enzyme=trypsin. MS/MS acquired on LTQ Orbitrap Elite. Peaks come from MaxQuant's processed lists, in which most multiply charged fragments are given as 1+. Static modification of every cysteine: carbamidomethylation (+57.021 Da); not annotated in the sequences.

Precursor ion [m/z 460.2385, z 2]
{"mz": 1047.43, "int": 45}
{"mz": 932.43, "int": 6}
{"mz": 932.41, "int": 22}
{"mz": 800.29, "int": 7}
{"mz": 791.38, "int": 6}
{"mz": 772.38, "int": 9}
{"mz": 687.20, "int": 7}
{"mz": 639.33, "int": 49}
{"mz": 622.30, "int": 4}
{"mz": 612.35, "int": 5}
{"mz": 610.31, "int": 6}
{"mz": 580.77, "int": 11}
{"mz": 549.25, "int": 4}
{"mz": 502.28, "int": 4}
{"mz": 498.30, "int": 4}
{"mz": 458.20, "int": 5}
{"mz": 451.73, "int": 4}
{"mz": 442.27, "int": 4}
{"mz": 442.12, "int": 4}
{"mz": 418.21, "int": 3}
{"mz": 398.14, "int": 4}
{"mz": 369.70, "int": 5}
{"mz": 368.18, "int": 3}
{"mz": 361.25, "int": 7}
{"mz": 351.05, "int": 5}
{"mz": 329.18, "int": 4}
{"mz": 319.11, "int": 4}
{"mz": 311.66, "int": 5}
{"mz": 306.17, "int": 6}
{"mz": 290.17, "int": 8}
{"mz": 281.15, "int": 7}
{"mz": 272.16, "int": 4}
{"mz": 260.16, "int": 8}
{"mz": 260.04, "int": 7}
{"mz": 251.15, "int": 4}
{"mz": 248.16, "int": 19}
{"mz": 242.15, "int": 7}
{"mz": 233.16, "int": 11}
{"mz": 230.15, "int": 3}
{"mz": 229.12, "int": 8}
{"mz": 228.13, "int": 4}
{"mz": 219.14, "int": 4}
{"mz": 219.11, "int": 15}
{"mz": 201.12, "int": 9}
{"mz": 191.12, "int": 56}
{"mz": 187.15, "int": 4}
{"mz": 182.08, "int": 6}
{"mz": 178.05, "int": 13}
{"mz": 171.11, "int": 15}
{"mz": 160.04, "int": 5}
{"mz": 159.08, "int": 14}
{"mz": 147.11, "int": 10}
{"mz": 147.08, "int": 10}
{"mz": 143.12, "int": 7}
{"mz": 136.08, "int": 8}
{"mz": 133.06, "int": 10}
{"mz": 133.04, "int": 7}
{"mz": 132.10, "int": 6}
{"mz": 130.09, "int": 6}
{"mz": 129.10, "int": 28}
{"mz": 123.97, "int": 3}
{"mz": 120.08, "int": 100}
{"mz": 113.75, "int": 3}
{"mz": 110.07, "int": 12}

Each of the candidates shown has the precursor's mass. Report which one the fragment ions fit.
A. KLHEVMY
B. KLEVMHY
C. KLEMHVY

C
The b and y ion matches total 3 for A, 4 for B and 7 for C.

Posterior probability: 0.98
Peaks accounted for:
182.08 y1
281.15 y2
418.21 y3
549.25 y4
791.38 y6
639.33 b5
369.70 b6++
622.30 b5-NH3
311.66 b5-NH3++
451.73 p-NH3++
110.07 H immonium
136.08 Y immonium